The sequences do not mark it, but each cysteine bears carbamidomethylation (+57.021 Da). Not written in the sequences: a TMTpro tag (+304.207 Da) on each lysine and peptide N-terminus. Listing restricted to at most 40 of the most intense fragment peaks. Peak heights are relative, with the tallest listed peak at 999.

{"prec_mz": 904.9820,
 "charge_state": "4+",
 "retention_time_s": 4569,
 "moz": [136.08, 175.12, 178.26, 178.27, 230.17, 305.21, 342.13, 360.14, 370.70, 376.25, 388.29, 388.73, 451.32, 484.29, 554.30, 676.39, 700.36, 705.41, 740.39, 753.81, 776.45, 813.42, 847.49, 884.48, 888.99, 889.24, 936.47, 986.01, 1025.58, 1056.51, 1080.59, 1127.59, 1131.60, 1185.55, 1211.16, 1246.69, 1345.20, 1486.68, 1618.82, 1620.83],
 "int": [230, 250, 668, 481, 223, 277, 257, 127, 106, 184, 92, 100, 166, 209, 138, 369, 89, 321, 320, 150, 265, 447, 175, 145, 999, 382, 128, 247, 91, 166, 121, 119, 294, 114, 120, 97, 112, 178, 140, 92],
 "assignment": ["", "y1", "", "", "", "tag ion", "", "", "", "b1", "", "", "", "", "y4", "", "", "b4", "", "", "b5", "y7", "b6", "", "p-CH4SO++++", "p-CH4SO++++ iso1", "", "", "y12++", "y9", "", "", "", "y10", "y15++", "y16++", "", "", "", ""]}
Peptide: AITDAAMM(ox)AEELKKEQDTSAHLER
Chance of being right: 50%
Not ruled out: AITDAAM(ox)MAEELKKEQDTSAHLER (45%)
The doubt is over which residue is modified.
Neutral mass: 3615.899 Da

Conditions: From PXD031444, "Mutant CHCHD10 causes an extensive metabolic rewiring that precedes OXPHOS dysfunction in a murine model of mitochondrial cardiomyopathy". Sample from Mus musculus. The sample: material: heart. The protein sample was treated with trypsin for digestion. Instrument: Orbitrap Fusion Lumos; fragmentation: HCD.